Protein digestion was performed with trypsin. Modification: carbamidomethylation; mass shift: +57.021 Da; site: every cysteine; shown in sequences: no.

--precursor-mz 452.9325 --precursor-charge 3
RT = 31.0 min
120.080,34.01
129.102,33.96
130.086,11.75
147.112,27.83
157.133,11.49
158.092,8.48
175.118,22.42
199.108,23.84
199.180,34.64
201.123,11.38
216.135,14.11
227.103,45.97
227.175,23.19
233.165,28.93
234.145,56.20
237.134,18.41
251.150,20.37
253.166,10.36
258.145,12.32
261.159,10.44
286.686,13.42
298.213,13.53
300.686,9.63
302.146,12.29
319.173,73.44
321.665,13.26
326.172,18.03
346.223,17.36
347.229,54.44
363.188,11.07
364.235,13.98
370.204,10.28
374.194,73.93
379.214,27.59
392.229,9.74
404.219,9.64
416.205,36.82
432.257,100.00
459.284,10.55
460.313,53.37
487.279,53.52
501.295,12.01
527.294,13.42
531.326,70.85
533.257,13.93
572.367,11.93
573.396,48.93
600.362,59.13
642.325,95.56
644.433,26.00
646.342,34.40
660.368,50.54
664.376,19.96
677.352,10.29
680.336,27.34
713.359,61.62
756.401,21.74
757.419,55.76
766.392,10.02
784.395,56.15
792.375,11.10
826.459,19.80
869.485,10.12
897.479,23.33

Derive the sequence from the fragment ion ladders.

Precursor record: m/z 452.9325 | charge 3+ | neutral mass 1355.776 Da.

Starting from water plus a proton (19.018), the y series reads from the C-terminus:
y1 175.118: +156.100 = R
y3 319.173: +144.055 = possibly G + S (order not shown)
y4 432.257: +113.084 = L/I
y5 531.326: +99.069 = V
y6 660.368: +129.042 = E
y7 757.419: +97.051 = P
Last y -> MH+ (whole peptide): 599.36 = a stretch that the mass alone does not identify

b series, read from the N-terminus, starting from a proton (1.007):
b2 237.134: +236.127 = possibly H + V (order not shown)
b3 374.194: +137.060 = H
b4 487.279: +113.085 = L/I
b5 600.362: +113.083 = L/I
b7 826.459: +226.097 = possibly E + P (order not shown)

That gives <236.127>HLLPEVL<144.055>R; these steps do not settle the rest. L = Leu or Ile.

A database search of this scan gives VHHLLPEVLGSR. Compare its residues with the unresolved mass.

236.127: VH, 236.127 by calculation
144.055: GS, 144.053 by calculation
Whole peptide: calculated 1355.767 Da, measured 1355.776.

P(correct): 0.90
Fragment annotation: 158.092 y(1)-17; 175.118 y(1); 237.134 b(2); 258.145 internal-LGS; 300.686 b(5)^2; 302.146 y(3)-17; 319.173 y(3); 326.172 internal-PEV; 364.235 internal-HLL; 374.194 b(3); 379.214 y(7)^2; 432.257 y(4); 459.284 a(4); 487.279 b(4); 501.295 internal-HHLL; 531.326 y(5); 572.367 a(5); 600.362 b(5); 660.368 y(6); 757.419 y(7); 826.459 b(7)
Likely also present: IRQEDAALLLSK/3 at m/z 452.93, with 147.112 y(1); 234.145 y(2); 347.229 y(3); 460.313 y(4); 527.294 b(4); 573.396 y(5); 642.325 b(5); 644.433 y(6); 713.359 b(6); 784.395 b(7); 897.479 b(8)